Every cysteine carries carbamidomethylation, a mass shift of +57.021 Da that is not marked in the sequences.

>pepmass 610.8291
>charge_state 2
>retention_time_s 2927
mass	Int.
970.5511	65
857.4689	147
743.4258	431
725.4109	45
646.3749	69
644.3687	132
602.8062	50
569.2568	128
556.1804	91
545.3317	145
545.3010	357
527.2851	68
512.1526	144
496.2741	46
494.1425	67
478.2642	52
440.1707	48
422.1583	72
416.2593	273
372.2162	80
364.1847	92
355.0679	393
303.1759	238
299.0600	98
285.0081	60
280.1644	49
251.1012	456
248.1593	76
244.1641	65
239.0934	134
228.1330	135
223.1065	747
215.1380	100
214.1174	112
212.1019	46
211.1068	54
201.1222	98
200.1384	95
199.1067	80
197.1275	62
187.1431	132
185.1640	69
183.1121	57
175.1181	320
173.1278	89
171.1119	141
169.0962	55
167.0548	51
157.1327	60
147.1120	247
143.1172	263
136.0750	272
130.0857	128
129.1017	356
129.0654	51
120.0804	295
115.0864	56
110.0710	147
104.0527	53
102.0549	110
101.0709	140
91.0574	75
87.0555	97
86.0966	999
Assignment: SYLNPTPTVTK - 99%
Modified residues: none
Monoisotopic mass: 1219.6449 Da
Share of listed intensity explained: 53%
Source protein: Rho-related GTP-binding protein RhoG (RHOG, A0A671V767)
Neutral mass: 1219.644 Da
Stretches of unproven order: S1-Y2, P7-V9
Assigned peaks: L/I immonium (86.0966), N immonium (87.0555), y(1)-H2O (129.1017), y(1)-NH3 (130.0857), Y immonium (136.0750), y(1) (147.1120), internal PT-CO (171.1119), internal TV-CO (173.1278), internal TV-H2O (183.1121), internal PT (199.1067), internal LN-CO (200.1384), internal TV (201.1222), internal NP (212.1019), a(2) (223.1065), internal LN (228.1330), y(2) (248.1593), b(2) (251.1012), b(3) (364.1847), y(7)++ (372.2162), internal PTPTV (496.2741), y(5) (545.3317), y(6) (646.3749), y(7)-H2O (725.4109), y(7) (743.4258), y(8) (857.4689), y(9) (970.5511)

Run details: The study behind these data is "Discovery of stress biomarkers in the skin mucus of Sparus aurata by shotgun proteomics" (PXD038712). Origin (species): Sparus aurata. The sample: material: skin mucus; treatment: hypoxia. Digest: trypsin. The instrument was Q Exactive.